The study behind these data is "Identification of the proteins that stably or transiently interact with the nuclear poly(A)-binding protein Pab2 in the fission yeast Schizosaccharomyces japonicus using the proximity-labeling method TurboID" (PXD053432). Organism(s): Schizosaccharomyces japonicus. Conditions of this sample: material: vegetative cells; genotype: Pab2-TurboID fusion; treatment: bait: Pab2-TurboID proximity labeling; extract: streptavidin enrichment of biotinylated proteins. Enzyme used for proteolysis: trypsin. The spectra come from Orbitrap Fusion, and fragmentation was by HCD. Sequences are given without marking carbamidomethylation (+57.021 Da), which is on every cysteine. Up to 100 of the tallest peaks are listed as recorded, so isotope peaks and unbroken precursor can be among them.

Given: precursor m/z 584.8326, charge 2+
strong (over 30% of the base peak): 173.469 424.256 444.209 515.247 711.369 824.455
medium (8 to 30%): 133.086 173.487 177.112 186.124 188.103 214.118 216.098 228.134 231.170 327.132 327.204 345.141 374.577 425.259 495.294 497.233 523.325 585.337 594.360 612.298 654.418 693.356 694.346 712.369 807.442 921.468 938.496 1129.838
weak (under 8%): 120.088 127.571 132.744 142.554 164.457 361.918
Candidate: NTEVAPVINVL
Confidence: almost certain
Mods: none | Elemental formula: C52H89N13O17 | Calculated mass: 1167.6499 Da | Mass error: +0.6 ppm | Matched intensity: 66% | Precursor neutral mass: 1167.651 Da | Stretches of unproven order: N1-T2, V10-L11
Peak identities: 231.170 (y2), 654.418 (y6), 216.098 (b2), 345.141 (b3), 444.209 (b4), 515.247 (b5), 612.298 (b6), 711.369 (b7), 824.455 (b8), 938.496 (b9), 327.204 (y3-H2O), 327.132 (b3-H2O), 497.233 (b5-H2O), 693.356 (b7-H2O), 694.346 (b7-NH3), 921.468 (b9-NH3), 188.103 (a2), 186.124 (int NV-CO), 214.118 (int NV), 228.134 (int IN), 424.256 (int PVIN), 523.325 (int PVINV), 425.259 (int PVIN 13C), 712.369 (b7 13C)